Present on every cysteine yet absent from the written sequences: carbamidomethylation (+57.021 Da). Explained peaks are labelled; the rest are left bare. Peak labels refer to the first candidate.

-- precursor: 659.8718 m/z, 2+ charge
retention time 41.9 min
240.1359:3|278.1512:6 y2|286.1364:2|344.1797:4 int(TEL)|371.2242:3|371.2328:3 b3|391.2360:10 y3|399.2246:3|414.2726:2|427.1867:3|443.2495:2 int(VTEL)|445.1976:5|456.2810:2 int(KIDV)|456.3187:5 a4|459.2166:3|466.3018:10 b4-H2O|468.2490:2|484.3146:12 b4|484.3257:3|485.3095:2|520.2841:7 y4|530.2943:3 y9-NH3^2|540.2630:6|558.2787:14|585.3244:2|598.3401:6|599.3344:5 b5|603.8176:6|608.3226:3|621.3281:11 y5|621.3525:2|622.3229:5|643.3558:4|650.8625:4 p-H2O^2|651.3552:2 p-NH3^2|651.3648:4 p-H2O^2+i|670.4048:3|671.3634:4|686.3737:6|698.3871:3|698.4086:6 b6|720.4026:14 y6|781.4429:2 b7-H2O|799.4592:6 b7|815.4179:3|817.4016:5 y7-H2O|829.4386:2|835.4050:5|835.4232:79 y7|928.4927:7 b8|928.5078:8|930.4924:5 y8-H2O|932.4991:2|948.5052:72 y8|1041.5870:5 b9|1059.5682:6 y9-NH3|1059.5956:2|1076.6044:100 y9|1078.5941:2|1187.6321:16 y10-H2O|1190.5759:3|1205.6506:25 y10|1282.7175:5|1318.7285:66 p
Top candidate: LEKIDVTELMK
Confidence: 99%
Other contenders: none found
Mods: none; Chemical formula: C58H103N13O19S; Precursor error: +5.8 ppm; Explained intensity: 80%; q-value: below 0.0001; Stretches of unproven order: M10-K11

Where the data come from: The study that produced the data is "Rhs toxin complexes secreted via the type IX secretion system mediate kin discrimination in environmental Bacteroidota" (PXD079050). The sample material stems from Chryseobacterium nematophagum. The sample: material: culture supernatant (secreted proteins); genotype: wild type; time: overnight culture; extract: TCA precipitation. Peptides were generated by digestion with trypsin. Acquired on timsTOF HT.